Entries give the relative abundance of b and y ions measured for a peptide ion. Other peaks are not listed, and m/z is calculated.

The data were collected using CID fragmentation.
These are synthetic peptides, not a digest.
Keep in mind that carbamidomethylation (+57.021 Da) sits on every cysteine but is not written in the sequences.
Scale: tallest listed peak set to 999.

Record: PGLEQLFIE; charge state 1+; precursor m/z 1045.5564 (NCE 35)
898.503 [999] b8
785.419 [589] b7
649.356 [40] y5
638.351 [230] b6
525.267 [140] b5
397.208 [160] b4

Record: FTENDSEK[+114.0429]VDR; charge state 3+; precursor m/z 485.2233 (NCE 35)
962.454 [20] y7
847.427 [20] y6
823.310 [40] b7
760.395 [30] y5
694.268 [20] b6
653.797 [649] y10^2
640.276 [90] b10^2
631.352 [210] y4
607.236 [190] b5
603.273 [999] y9^2
582.762 [10] b9^2
538.752 [230] y8^2
533.228 [60] b8^2
424.217 [569] y6^2
389.214 [360] y3
380.701 [50] y5^2
378.166 [20] b3
316.180 [260] y4^2
290.146 [160] y2
249.123 [280] b2
175.119 [90] y1

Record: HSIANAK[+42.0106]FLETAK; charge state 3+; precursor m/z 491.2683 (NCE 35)
911.473 [50] b8
878.498 [70] y7
764.405 [200] b7
708.393 [999] y6
663.346 [70] b12^2
627.828 [70] b11^2
594.299 [170] b6
577.304 [130] b10^2
561.324 [460] y5
532.293 [20] y9^2
523.262 [180] b5
512.782 [170] b9^2
475.271 [230] y8^2
456.240 [370] b8^2
448.240 [300] y4
439.753 [250] y7^2
409.219 [30] b4
382.706 [799] b7^2
354.700 [260] y6^2
319.198 [100] y3
297.653 [30] b6^2
281.166 [10] y5^2
262.135 [10] b5^2
218.150 [30] y2
147.113 [20] y1

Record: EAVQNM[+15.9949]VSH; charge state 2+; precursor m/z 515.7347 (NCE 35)
830.383 [109] y7
788.361 [36] b7
731.314 [454] y6
689.292 [36] b6
603.255 [999] y5
489.213 [309] y4
451.213 [54] y8^2
428.214 [54] b4
415.695 [872] y7^2
366.161 [781] y6^2
342.177 [309] y3
300.155 [91] b3
243.109 [272] y2
201.087 [73] b2
156.077 [54] y1

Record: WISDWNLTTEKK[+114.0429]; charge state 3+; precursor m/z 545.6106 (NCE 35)
1016.484 [20] b8
947.516 [10] y7
915.436 [120] b7
833.473 [60] y6
802.352 [320] b6
724.873 [170] y11^2
720.389 [769] y5
688.309 [100] b5
687.838 [40] b11^2
668.331 [999] y10^2
624.815 [50] y9^2
619.341 [739] y4
567.301 [180] y8^2
518.293 [330] y3
502.230 [320] b4
474.261 [180] y7^2
417.240 [130] y6^2
389.251 [80] y2
387.203 [40] b3
360.698 [290] y5^2
310.174 [210] y4^2
300.171 [220] b2
261.156 [100] y1
195.129 [10] y2^2

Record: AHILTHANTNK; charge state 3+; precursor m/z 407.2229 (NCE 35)
785.390 [40] y7
684.342 [20] y6
574.812 [20] y10^2
547.283 [170] y5
537.278 [90] b10^2
536.319 [30] b5
506.283 [999] y9^2
480.257 [30] b9^2
476.246 [60] y4
449.741 [200] y8^2
435.271 [10] b4
429.733 [30] b8^2
393.199 [100] y7^2
372.711 [40] b7^2
362.203 [10] y3
342.675 [70] y6^2
337.193 [140] b6^2
322.187 [80] b3
209.103 [340] b2
147.113 [20] y1

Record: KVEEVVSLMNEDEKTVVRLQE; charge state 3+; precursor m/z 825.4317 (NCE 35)
1790.895 [20] y15
1590.779 [10] y13
1502.704 [60] b13
1459.739 [20] y12
1373.662 [100] b12
1345.696 [40] y11
1258.635 [40] b11
1216.653 [40] y10
1173.597 [839] y20^2
1164.117 [270] b20^2
1129.592 [30] b10
1124.062 [999] y19^2
1101.626 [120] y9
1100.088 [250] b19^2
1059.541 [330] y18^2
1043.546 [60] b18^2
1015.549 [80] b9
995.020 [330] y17^2
972.584 [100] y8
965.496 [30] b17^2
945.485 [589] y16^2
915.961 [80] b16^2
895.951 [450] y15^2
884.509 [120] b8
866.427 [40] b15^2
852.435 [100] y14^2
844.489 [420] y7
815.903 [70] b14^2
795.893 [110] y13^2
771.425 [90] b7
751.856 [120] b13^2
743.441 [210] y6
730.373 [130] y12^2
687.334 [20] b12^2
684.393 [150] b6
673.352 [30] y11^2
644.373 [240] y5
629.821 [40] b11^2
608.830 [50] y10^2
585.324 [100] b5
551.317 [90] y9^2
545.304 [150] y4
508.278 [20] b9^2
486.795 [20] y8^2
486.256 [60] b4
389.203 [10] y3
357.213 [20] b3
276.119 [20] y2